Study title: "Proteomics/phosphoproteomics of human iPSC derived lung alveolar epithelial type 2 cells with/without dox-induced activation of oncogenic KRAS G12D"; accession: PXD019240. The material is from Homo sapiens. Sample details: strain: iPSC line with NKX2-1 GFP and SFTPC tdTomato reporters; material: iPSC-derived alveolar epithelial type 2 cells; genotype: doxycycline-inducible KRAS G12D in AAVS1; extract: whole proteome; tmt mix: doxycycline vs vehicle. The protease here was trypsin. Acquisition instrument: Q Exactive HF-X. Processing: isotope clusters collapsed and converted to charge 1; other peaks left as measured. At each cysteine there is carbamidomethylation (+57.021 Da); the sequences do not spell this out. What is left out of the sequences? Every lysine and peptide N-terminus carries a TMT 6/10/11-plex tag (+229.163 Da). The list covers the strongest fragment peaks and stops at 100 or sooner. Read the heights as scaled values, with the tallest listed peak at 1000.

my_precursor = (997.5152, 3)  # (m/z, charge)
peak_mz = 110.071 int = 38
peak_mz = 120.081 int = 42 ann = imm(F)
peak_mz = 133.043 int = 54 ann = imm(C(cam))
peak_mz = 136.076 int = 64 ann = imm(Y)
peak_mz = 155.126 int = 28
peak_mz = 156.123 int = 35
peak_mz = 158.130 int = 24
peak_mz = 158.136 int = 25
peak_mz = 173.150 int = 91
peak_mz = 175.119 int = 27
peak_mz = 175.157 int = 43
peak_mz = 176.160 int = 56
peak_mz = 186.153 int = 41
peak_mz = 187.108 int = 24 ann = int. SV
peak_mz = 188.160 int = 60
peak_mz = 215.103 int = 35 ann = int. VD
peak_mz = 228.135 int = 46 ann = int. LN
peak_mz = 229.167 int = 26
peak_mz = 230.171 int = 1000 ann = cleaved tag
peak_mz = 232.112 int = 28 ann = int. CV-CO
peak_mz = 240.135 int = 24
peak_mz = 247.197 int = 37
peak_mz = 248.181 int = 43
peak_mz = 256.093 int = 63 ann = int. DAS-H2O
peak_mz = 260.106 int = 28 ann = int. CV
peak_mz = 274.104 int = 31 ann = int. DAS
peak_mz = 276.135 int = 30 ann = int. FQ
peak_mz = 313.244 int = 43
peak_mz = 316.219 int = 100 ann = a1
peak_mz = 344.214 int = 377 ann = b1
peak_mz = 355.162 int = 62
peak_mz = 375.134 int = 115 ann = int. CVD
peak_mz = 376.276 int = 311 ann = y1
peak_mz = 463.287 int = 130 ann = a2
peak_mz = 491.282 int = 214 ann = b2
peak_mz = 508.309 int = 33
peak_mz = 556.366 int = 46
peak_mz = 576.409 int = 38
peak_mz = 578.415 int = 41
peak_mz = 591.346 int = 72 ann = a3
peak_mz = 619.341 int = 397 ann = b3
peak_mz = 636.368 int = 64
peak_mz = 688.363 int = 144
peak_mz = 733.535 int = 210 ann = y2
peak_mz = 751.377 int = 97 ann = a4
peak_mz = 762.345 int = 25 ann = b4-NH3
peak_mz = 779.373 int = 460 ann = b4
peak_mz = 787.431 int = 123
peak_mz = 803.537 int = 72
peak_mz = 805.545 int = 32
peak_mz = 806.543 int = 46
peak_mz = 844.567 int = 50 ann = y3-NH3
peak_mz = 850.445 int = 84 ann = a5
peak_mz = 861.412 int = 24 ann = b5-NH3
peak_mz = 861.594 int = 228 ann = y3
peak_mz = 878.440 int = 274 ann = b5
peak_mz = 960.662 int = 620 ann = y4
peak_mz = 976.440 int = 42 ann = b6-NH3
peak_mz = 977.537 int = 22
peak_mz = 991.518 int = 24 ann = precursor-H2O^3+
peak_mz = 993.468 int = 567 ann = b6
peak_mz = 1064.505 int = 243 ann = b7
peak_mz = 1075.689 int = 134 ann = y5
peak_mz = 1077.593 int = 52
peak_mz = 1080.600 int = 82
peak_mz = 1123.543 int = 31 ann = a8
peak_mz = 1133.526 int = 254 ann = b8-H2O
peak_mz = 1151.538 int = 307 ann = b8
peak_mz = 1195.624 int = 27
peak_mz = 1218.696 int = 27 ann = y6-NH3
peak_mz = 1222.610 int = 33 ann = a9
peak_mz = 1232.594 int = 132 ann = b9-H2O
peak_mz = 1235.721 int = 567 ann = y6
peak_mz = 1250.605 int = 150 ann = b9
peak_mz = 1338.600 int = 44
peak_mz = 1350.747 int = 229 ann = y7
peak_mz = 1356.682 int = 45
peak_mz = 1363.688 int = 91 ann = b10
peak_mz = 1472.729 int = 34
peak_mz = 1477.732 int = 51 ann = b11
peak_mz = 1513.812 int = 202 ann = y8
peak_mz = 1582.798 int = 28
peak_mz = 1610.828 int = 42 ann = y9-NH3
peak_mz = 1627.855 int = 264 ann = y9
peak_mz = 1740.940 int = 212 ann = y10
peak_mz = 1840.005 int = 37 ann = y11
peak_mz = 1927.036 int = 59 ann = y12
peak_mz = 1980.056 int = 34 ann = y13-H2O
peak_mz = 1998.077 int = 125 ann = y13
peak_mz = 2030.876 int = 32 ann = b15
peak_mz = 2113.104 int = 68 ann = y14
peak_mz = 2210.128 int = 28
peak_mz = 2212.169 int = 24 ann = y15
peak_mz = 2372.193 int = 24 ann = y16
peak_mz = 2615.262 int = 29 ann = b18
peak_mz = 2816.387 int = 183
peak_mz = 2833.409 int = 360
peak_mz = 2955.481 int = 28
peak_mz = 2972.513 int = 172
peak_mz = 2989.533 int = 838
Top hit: NFQCVDASVLNYDCDVQKK
Confidence in the match: very strong
Chemical formula: C121[13C]12H211N30[15N]3O40S2 | Mass error: -0.3 ppm | Matched intensity: 74% | Protein match: Disintegrin and metalloproteinase domain-containing protein 9 (ADAM9, Q13443) | Location: 631-649 | Residues whose order the peaks leave open: none